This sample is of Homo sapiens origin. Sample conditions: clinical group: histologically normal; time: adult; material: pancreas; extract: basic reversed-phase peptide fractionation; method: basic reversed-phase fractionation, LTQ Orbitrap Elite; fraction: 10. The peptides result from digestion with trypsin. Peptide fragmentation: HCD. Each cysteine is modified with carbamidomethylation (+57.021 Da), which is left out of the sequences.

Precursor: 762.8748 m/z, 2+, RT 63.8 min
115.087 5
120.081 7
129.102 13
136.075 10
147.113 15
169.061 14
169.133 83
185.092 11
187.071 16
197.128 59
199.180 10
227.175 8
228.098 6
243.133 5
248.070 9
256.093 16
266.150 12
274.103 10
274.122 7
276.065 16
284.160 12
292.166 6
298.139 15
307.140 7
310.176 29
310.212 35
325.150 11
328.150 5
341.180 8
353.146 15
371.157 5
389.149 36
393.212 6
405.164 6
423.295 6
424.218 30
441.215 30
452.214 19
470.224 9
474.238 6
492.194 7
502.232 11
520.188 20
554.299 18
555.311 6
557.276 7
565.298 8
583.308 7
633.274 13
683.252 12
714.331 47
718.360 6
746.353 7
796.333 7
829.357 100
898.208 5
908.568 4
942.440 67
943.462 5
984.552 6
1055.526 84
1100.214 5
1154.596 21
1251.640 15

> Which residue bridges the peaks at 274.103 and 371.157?
The step is 97.054; proline (P) has residue mass 97.053 and matches it.

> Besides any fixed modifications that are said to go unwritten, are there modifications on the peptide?
Modified: yes (deamidation on N8).

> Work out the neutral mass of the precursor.
With 1.00728 as the proton mass, (m/z − 1.00728) × 2 = 1523.735 Da.

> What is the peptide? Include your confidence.
EGSPVLLN[Deamidated]CLMYK
Confidence: 99%

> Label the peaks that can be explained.
- 129.10: y1-H2O
- 136.08: Imm-Y
- 147.11: y1
- 169.06: b2-H2O
- 169.13: PV-CO internal
- 185.09: SP internal
- 187.07: b2
- 197.13: PV internal
- 199.18: LL-CO internal
- 227.18: LL internal
- 248.07: N[Deamidated]C-CO internal
- 256.09: b3-H2O
- 266.15: SPV-H2O internal
- 274.10: b3
- 274.12: CL internal
- 276.07: N[Deamidated]C internal
- 284.16: SPV internal
- 292.17: y2-H2O
- 310.18: y2
- 310.21: PVL internal
- 341.18: GSPV internal
- 353.15: b4-H2O
- 371.16: b4
- 389.15: LN[Deamidated]C internal
- 405.16: CLM internal
- 423.30: PVLL internal
- 441.22: y3
- 452.21: b5-H2O
- 470.22: b5
- 502.23: LLN[Deamidated]C internal
- 520.19: N[Deamidated]CLM internal
- 554.30: y4
- 555.31: a6
- 565.30: b6-H2O
- 583.31: b6
- 714.33: y5
- 829.36: y6
- 942.44: y7
- 1055.53: y8
- 1154.60: y9
- 1251.64: y10